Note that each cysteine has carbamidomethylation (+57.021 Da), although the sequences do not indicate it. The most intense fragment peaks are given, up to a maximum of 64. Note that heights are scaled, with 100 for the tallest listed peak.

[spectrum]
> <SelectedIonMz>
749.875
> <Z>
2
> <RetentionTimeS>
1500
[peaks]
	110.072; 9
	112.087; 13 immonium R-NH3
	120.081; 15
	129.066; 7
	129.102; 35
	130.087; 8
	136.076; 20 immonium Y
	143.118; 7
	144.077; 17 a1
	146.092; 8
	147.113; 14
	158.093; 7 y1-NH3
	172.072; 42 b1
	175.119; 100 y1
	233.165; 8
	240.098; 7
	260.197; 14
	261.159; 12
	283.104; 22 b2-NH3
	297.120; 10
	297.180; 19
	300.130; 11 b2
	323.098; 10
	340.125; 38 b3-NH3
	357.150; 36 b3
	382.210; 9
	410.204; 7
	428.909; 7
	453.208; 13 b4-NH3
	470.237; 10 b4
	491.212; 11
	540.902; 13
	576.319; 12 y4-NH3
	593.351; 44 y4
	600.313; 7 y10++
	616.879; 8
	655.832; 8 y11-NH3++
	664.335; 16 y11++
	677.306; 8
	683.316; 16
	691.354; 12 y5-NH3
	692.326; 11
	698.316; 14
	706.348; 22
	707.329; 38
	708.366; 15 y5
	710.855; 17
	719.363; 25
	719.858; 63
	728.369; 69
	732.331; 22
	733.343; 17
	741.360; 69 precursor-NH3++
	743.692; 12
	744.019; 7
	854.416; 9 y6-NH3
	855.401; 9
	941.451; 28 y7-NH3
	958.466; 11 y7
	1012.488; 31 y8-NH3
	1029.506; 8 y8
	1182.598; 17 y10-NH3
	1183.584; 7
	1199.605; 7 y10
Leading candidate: [Carbamyl]-QQGLASYDYVRR
How sure: 99%
Backbone bonds with an ion: 8 of 11 | Protein: Plectin (PLEC, Q15149) | Residues the ladder does not order: S6-Y7, Y9-R11

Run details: Source species: Homo sapiens. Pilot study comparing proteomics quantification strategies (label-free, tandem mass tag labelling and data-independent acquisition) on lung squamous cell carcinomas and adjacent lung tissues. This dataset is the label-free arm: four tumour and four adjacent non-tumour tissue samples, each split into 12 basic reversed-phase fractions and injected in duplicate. The protease used was trypsin. The data were collected using HCD fragmentation.